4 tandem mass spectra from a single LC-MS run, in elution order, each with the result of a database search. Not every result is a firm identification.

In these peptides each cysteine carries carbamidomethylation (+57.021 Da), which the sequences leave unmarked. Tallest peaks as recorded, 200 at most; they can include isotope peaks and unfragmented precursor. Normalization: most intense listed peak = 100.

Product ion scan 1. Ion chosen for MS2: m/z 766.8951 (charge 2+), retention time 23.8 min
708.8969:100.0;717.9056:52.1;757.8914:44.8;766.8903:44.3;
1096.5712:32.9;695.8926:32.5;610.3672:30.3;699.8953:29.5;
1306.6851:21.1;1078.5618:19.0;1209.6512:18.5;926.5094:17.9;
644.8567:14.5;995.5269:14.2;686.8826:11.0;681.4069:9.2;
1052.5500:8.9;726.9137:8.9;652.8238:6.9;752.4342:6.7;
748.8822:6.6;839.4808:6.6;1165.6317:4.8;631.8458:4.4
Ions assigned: y5 (610.3672), b12²⁺ (652.8238), y6 (681.4069), precursor-H3PO4²⁺ (717.9056), y7 (752.4342), precursor-H2O²⁺ (757.8914), y8 (839.4808), y9 (926.5094), y10-H3PO4 (995.5269), y11-H3PO4 (1096.5712), y12-H3PO4 (1209.6512)
Ranked matches:
1) KPLTS(ph)SSAAPQRPI (90%)
2) KPLT(ph)SSSAAPQRPI (5%)
Mods: phosphorylation on S5 | Monoisotopic mass: 1531.7760 Da | Bonds covered: 6 of 13 | Protein match: Microtubule-associated protein RP/EB family member 1 (MAPRE1, Q15691)

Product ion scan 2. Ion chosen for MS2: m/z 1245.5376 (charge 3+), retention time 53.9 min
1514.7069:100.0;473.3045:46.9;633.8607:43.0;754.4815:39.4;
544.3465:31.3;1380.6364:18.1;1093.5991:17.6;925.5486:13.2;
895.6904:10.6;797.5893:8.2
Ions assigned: y4 (473.3045), y5 (544.3465), y7 (754.4815), y9 (925.5486)
Ranked matches:
1) YMAENPTAGVVQEEEEDNLEYDS(ph)DGNPIAPTKK selected as M+1 (30%)
2) YMAENPT(ph)AGVVQEEEEDNLEYDSDGNPIAPTKK selected as M+1 (10%)
3) YMAENPTAGVVQEEEEDNLEY(ph)DSDGNPIAPTKK selected as M+1 (10%)
4) other (50%)

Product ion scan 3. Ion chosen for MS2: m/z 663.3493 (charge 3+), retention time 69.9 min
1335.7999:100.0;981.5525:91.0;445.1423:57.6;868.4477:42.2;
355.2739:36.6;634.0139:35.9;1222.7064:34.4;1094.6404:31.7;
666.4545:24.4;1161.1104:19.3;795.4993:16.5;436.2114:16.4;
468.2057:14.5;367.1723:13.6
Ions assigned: b3 (355.2739), b6 (666.4545), b7 (795.4993), b9 (981.5525), b10 (1094.6404), b11 (1222.7064), b12 (1335.7999)
Ranked matches:
1) KIIPTLEEGLQLPS(ph)PTAT (85%)
2) other (15%)
Mods: phosphorylation on S14 | Monoisotopic mass: 1987.0279 Da | Bonds covered: 7 of 17 | Protein match: Heterogeneous nuclear ribonucleoprotein K (HNRNPK, P61978)

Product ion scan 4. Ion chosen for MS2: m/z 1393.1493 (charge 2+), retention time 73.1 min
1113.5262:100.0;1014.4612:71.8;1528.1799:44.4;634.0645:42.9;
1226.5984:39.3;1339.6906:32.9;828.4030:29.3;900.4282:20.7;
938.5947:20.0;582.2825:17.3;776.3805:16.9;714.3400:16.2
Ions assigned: y8 (714.3400), y9 (828.4030), y11 (1014.4612), y12 (1113.5262), y13 (1226.5984), y14 (1339.6906)
Ranked matches:
1) PEAAQNGQS(ph)PMAALILVADNAGGSHASK (60%)
2) other (40%)

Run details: In terms of species, the sample is from Homo sapiens. The proteins were cleaved with trypsin. Measurements were performed with Q Exactive as the instrument.